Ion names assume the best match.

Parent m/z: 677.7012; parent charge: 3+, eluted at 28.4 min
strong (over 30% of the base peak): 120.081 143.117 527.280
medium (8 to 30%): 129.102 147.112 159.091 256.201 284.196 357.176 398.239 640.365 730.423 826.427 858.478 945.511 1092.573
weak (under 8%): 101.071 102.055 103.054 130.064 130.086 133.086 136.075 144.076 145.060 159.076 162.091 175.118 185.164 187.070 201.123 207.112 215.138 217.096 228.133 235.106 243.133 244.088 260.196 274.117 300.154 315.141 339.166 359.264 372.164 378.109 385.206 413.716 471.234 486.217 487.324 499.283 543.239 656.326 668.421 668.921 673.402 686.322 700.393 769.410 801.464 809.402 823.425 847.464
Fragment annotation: [(147.112, "y1 +K"), (260.196, "y2 +L"), (359.264, "y3 +V"), (487.324, "y4 +Q"), (673.402, "y5 +W"), (730.423, "y6 +G"), (801.464, "y7 +A"), (858.478, "y8 +G"), (945.511, "y9 +S"), (1092.573, "y10 +F"), (284.196, "b2 +(+57.02)-II"), (398.239, "b3 +N"), (527.280, "b4 +E"), (640.365, "b5 +L"), (769.410, "b6 +E"), (826.427, "b7 +G"), (129.102, "y1-18"), (130.086, "y1-17"), (809.402, "b7-17"), (143.117, "a1"), (256.201, "a2"), (499.283, "a4"), (145.060, "SG internal"), (159.076, "EG-28 internal"), (187.070, "EG internal"), (207.112, "FS-28 internal"), (215.138, "EL-28 internal"), (217.096, "FS-18 internal"), (228.133, "IN internal"), (235.106, "FS internal"), (243.133, "EL internal"), (300.154, "LEG internal"), (315.141, "WQ internal"), (339.166, "INE-18 internal"), (357.176, "INE internal"), (372.164, "GWQ internal"), (471.234, "GWQV internal"), (486.217, "NELE internal"), (101.071, "immonium Q"), (102.055, "immonium E"), (120.081, "immonium F"), (159.091, "immonium W")]
Possible sequences:
1. (+57.02)-IINELEGIFSGAGWQVLK (medium)
Observed mass: 2030.082 Da

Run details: The protease here was trypsin. Spectra from Q Exactive HF, fragmentation method HCD.